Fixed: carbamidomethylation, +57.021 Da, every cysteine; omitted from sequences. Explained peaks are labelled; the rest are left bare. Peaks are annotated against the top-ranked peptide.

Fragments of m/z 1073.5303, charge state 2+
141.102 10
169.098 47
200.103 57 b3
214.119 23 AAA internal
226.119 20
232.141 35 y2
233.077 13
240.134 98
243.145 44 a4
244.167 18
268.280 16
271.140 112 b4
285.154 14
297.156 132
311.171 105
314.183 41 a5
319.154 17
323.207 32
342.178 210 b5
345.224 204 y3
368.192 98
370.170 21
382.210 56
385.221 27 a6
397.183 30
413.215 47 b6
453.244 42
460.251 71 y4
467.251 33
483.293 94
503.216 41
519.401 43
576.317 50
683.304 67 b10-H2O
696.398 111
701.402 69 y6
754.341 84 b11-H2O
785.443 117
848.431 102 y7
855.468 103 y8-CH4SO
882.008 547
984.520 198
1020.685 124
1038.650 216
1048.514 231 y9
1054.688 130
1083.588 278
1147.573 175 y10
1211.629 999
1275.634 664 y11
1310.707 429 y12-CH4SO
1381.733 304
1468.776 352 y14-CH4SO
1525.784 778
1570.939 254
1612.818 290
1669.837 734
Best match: AAGAAAGSGSAVQVEAM[+15.9949]QLDLGR
Est. probability: 0.99
Other contenders: none found
Chemical formula: C87H148N28O33S
Calculated mass: 2145.0484 Da
Precursor mass error: -1.1 ppm
Share of listed intensity explained: 34%
Bond coverage: 12 of 22
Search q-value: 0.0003
Protein's organism: Chlamydomonas reinhardtii
Observed mass: 2145.046 Da

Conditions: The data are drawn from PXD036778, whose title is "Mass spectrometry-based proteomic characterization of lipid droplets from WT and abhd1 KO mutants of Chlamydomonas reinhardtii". Biological source: Chlamydomonas reinhardtii. Conditions of this sample: material: isolated lipid droplets; treatment: nitrogen starvation; genotype: wild type. The peptides come from proteins digested with trypsin. Acquired on Q Exactive HF.